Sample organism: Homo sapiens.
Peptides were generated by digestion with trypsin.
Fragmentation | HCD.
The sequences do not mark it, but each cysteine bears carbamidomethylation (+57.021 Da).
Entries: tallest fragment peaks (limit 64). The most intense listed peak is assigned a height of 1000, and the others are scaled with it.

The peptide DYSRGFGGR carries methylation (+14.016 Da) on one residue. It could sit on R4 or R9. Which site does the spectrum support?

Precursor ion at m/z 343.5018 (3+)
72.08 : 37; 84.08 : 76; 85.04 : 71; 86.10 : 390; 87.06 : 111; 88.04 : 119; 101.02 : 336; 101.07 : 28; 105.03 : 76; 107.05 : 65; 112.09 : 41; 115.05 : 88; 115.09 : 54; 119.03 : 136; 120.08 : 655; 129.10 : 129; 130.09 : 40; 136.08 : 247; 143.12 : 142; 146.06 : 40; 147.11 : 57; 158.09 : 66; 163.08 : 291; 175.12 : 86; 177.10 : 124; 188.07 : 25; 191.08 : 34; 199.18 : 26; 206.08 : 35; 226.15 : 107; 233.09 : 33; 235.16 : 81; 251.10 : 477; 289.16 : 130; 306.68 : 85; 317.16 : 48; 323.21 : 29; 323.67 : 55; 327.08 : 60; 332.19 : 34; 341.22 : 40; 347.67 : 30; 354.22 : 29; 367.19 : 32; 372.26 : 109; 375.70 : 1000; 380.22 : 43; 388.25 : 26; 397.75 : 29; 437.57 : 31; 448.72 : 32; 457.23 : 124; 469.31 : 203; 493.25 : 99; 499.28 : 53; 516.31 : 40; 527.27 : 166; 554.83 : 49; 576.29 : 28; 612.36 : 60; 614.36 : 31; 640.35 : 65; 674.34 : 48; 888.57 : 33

The site turns out to be R4: DYSR[+14.0157]GFGGR. y1+ at 175.12, y3+ at 289.16 and y5+ at 493.25: consistent with R4, not with R9.

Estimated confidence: secure
Interpreted peaks:
375.70: y7++
120.08: immonium F
251.10: a2+
136.08: immonium Y
289.16: y3+
457.23: y8++
88.04: a1+
87.06: GG-CO internal
493.25: y5+
115.05: GG internal
175.12: y1+
158.09: y1-NH3+
323.67: y6-NH3++
112.09: immonium R-NH3
332.19: y6++
448.72: y8-NH3++
367.19: y7-NH3++